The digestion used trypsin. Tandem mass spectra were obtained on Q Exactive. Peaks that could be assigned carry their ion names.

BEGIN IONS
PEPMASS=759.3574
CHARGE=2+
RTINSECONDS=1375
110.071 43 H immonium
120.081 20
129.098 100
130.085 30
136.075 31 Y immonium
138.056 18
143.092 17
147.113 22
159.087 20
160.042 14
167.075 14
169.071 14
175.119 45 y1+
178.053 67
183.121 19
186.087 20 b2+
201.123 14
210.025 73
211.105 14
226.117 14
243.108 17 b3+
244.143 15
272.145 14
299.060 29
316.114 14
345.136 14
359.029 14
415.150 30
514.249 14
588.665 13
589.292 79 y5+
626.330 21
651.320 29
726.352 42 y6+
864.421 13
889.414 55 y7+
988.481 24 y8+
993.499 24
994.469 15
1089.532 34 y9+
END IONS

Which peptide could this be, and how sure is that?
{"GQGWTVYHPTSER": "very high, 99%"}

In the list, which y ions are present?
y1, y5, y6, y7, y8 and y9.